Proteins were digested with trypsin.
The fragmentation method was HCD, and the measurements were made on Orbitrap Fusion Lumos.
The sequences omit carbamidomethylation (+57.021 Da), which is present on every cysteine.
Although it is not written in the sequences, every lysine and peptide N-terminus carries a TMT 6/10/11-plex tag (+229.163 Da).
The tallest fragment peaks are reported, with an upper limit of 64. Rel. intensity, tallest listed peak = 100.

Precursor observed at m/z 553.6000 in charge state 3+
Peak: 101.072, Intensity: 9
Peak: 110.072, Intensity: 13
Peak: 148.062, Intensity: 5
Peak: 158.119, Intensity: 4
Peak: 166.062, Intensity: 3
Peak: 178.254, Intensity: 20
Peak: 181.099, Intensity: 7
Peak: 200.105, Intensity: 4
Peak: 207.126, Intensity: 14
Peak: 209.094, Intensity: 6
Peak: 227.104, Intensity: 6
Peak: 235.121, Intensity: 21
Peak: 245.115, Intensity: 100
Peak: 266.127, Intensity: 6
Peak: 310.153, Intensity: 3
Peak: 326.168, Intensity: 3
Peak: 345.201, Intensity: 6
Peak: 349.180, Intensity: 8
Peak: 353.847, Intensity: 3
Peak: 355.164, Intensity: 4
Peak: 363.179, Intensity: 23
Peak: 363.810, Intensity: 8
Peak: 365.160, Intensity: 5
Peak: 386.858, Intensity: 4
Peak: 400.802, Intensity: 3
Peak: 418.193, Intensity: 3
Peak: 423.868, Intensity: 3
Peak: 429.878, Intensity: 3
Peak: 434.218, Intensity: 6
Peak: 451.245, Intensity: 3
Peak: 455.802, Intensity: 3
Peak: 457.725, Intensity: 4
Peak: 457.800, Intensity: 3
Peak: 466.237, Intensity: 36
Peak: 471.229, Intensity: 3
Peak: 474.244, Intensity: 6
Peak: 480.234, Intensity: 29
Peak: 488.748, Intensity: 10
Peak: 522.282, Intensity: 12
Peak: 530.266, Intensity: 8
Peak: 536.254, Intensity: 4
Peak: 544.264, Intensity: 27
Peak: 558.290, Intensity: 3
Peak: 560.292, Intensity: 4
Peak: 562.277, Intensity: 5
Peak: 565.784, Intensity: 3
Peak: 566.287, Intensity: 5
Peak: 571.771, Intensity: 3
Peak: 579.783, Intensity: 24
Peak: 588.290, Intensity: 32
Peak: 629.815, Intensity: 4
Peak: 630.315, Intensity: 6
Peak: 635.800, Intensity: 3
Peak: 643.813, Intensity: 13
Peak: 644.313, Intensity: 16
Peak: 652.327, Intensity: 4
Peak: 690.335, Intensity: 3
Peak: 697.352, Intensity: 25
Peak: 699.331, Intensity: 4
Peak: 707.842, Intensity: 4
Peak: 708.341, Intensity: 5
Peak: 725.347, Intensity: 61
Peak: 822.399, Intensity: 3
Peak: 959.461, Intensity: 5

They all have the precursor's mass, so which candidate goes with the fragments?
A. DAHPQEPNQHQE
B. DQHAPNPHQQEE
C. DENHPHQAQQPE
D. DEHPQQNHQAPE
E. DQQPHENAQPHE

C.

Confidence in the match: 99%
Annotation: 101.072 -> Q immonium, 110.072 -> H immonium, 148.062 -> y(1), 200.105 -> internal-QA, 207.126 -> internal-HP-CO, 227.104 -> y(2)-H2O, 235.121 -> internal-HP, 245.115 -> y(2), 266.127 -> internal-HQ, 345.201 -> b(1), 355.164 -> y(3)-H2O, 363.179 -> b(4) 2+, 434.218 -> internal-PHQA, 471.229 -> b(6)-H2O 2+, 474.244 -> b(2), 480.234 -> b(6) 2+, 536.254 -> y(9) 2+, 544.264 -> b(7) 2+, 560.292 -> a(3), 562.277 -> internal-PHQAQ, 579.783 -> b(8) 2+, 588.290 -> b(3), 643.813 -> b(9) 2+, 644.313 -> b(9) 2+ M+1, 690.335 -> internal-PHQAQQ, 697.352 -> a(4), 699.331 -> b(10)-NH3 2+, 707.842 -> b(10) 2+, 708.341 -> b(10) 2+ M+1, 725.347 -> b(4), 822.399 -> b(5), 959.461 -> b(6)